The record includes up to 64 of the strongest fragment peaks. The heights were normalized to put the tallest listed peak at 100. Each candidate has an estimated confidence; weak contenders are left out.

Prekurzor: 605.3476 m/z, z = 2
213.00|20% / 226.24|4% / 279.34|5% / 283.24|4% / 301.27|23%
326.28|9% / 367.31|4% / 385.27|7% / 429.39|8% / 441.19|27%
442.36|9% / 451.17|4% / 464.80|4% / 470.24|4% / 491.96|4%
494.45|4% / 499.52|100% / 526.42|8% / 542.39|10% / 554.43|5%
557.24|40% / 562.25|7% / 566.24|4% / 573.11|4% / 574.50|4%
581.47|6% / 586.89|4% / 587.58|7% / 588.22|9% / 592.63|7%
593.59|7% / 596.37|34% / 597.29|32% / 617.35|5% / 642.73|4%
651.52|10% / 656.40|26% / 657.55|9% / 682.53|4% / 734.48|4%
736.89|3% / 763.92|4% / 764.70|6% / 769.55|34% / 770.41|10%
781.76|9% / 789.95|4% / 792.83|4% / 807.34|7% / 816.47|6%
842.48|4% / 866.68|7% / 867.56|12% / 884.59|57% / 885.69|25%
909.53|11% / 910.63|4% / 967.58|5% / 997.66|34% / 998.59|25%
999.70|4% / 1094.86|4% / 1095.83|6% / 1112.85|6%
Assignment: PDIDLNLKGPK
Probability: 50%
Competing matches: PDLDLNLKGPK - 50%
The sequence fits with Ile and with Leu.
Observed mass: 1208.681 Da
Matched peaks for the leading candidate: 213.00 [b2], 226.24 [y2-H2O], 283.24 [y3-H2O], 301.27 [y3], 326.28 [b3], 385.27 [y7++], 429.39 [y4], 441.19 [b4], 442.36 [b4 isotope], 499.52 [y9++], 542.39 [y5], 554.43 [b5], 557.24 [y10++], 596.37 [p-H2O++], 656.40 [y6], 657.55 [y6 isotope], 769.55 [y7], 770.41 [y7 isotope], 867.56 [y8-NH3], 884.59 [y8], 885.69 [y8 isotope], 909.53 [b8], 910.63 [b8 isotope], 997.66 [y9], 998.59 [y9 isotope]

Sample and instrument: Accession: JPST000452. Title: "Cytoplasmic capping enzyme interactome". Sample origin: Homo sapiens. Peptides were produced with trypsin as the protease. The data come from LTQ Orbitrap Elite. Low-resolution MS/MS; allow 0.5 m/z on fragment masses.